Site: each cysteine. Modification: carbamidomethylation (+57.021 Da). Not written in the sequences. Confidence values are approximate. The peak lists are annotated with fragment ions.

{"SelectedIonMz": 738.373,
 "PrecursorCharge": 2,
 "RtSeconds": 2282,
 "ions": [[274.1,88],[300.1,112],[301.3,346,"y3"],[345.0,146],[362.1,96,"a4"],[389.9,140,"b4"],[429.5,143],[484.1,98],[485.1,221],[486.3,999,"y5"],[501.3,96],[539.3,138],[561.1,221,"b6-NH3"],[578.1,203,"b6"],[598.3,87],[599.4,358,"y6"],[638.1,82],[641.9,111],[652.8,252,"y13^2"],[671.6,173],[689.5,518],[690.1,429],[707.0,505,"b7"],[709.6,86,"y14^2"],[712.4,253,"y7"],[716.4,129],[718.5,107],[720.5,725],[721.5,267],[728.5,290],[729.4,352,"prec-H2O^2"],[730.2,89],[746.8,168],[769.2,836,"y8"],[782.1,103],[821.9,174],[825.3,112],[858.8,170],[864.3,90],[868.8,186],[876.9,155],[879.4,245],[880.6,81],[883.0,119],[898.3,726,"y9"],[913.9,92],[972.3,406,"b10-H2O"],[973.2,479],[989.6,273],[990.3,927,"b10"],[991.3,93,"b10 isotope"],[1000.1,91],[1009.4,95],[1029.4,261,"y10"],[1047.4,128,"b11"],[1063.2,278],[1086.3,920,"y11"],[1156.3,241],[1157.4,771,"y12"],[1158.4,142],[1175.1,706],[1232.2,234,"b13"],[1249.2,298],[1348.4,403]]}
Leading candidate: GNFAGMEGLLGQGPK (99%)
Mods: none
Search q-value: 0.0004
Protein's organism: Trichococcus patagoniensis
Measured neutral mass: 1474.731 Da
Order taken from the database: P14-K15

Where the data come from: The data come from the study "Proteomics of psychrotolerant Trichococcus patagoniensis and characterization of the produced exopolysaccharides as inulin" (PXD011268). Material from Trichococcus patagoniensis was analysed. The sample: strain: DSM 18806T; material: cells; treatment: growth at 0 °C; extract: French press lysate, in-gel tryptic digest; fraction: gel slice b. Enzymatic digestion was performed using trypsin. Fragmentation by CID; spectra measured on LTQ Orbitrap. Fragment masses are of low resolution, good to about 0.5 m/z.